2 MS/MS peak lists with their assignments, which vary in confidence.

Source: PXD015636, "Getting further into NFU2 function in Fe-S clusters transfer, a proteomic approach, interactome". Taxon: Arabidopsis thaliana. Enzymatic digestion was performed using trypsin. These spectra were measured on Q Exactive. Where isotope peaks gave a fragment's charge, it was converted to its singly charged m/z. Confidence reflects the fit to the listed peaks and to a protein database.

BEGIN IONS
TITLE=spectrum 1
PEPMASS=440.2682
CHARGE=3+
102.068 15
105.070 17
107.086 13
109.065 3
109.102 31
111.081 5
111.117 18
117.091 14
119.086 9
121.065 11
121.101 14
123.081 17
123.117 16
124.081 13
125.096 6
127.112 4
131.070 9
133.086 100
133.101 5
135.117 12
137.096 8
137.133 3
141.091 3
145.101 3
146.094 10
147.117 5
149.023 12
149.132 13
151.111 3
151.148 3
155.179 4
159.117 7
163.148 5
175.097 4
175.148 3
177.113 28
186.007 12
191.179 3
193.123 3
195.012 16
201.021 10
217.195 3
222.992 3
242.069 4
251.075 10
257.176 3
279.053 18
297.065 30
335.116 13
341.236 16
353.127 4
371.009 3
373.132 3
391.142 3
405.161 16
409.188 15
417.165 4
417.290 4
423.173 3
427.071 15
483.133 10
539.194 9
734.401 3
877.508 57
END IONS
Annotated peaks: no assignments
Rank 1: no peptide assigned

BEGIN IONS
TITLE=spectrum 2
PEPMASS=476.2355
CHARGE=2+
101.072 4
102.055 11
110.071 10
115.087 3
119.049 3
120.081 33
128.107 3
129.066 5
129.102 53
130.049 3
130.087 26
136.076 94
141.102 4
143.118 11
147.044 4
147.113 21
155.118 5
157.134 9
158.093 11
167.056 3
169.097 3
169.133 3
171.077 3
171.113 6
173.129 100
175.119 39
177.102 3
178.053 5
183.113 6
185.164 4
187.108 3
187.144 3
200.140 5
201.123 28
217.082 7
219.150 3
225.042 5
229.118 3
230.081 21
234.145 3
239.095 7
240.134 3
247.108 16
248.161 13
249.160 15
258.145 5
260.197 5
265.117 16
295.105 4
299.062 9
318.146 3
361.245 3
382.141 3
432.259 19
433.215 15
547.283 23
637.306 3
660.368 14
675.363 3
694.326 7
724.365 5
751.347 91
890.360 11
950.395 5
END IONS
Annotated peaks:
147.113  y1 +K
248.161  y2 +T
694.326  y6
751.347  y7 +G
201.123  b2 +SI
258.145  b3 +G
129.102  y1-H2O
130.087  y1-NH3
183.113  b2-H2O
240.134  b3-H2O
173.129  a2
110.071  immonium H
Rank 1: SIGHHGDTK - very weak